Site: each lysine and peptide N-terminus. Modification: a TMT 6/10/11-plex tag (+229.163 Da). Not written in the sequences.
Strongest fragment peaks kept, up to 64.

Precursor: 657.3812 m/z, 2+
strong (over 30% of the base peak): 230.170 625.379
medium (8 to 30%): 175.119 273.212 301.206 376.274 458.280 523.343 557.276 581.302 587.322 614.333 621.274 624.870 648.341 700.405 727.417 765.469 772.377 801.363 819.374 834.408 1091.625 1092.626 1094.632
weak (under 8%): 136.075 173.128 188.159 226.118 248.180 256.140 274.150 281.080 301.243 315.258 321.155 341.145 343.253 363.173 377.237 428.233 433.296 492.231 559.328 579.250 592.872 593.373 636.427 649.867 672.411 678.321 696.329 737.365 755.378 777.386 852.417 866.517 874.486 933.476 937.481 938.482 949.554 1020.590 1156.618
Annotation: y1 +K (376.274), y2 +F (523.343), y3 +L (636.427), y4 +E (765.469), y5 +T (866.517), b1 +A (301.206), b6 (938.482), y6-CH4SO (949.554), b4-CH4SO (614.333), b5-CH4SO (727.417), b6-CH4SO (874.486), a1 (273.212), precursor-CH4SO²⁺ (625.379), cleaved tag (230.170)
Proposed sequence: AM[Oxidation]TELFK 0.90
Chemical formula: C54[13C]8H102N10[15N]2O16S
Theoretical neutral mass: 1312.7467 Da
Cleavages seen: 6 of 6
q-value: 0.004
Taxon: Drosophila melanogaster
Neutral mass: 1312.748 Da
Residues the ladder does not order: none

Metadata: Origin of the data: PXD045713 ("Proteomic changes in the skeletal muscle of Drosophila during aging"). Species sampled: Drosophila melanogaster. Peptides were generated by digestion with trypsin. Mass spectrometer Orbitrap Fusion, fragmentation HCD.